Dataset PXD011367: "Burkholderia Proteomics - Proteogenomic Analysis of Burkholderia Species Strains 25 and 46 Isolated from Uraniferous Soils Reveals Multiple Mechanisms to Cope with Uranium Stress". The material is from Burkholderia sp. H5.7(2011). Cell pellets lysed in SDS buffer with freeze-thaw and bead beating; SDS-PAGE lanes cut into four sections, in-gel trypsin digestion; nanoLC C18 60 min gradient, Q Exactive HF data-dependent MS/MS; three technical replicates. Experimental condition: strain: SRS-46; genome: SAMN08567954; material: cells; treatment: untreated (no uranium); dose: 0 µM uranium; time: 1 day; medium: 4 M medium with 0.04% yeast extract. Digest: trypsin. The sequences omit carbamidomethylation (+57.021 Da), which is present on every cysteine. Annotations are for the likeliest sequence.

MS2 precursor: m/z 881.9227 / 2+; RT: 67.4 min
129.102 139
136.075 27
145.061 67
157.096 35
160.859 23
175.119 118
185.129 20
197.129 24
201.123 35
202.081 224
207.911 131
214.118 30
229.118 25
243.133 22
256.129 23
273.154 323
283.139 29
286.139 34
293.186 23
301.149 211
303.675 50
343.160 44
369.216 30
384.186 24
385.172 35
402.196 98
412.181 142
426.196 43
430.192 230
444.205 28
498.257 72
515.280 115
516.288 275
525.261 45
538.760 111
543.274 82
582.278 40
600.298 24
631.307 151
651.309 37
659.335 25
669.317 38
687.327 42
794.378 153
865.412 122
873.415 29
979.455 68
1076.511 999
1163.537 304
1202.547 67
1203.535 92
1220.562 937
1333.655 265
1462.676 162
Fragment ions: y1 = 175.119, y4 = 516.288, y5 = 631.307, y6 = 794.378, y7 = 865.412, y8 = 979.455, y9 = 1076.511, y9²⁺ = 538.760, y10 = 1163.537, y10²⁺ = 582.278, y11 = 1220.562, y12 = 1333.655, y13 = 1462.676, b2 = 145.061, b3 = 202.081, b4 = 301.149, b5 = 430.192, b6 = 543.274, b7 = 600.298, b8 = 687.327, y11-H2O = 1202.547, y11-NH3 = 1203.535, b4-H2O = 283.139, b5-H2O = 412.181, b6-H2O = 525.261, b8-H2O = 669.317, a4 = 273.154, a5 = 402.196, a6 = 515.280, a8 = 659.335, p-NH3²⁺ = 873.415, internal GV-CO = 129.102, internal GV = 157.096, internal VE-CO = 201.123, internal GGV = 214.118, internal VE = 229.118, internal EL = 243.133, internal GVE = 286.139, internal GGVE = 343.160, Y immonium = 136.075
First choice: SGGVELGSPNAYDNNIR (99%)
Mods: none
Formula: C73H115N23O28
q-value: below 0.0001
Precursor neutral mass: 1761.831 Da
Residues whose order the peaks leave open: S1-G2, N14-I16